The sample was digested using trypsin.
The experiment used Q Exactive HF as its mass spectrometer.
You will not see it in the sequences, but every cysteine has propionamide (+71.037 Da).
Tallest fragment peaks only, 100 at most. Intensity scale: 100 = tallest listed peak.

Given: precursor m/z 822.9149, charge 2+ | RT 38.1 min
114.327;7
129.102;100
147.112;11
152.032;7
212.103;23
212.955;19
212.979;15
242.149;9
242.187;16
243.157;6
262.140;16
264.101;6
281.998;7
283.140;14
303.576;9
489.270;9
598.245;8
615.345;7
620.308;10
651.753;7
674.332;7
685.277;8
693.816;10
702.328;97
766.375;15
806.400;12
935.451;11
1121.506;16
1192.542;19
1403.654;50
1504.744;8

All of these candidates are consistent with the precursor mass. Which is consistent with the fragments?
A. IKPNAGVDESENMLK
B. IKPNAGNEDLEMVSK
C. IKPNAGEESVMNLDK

Answer C: IKPNAGEESVMNLDK.

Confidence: 0.99
Peaks accounted for:
129.102,y1-H2O
147.112,y1
212.103,internal PN
242.187,b2
262.140,y2
283.140,internal PNA
489.270,y4
598.245,internal PNAGEE
620.308,y5
693.816,y13-NH3^2+
702.328,y13^2+
766.375,y14^2+
806.400,y7
935.451,y8
1121.506,y10
1192.542,y11
1403.654,y13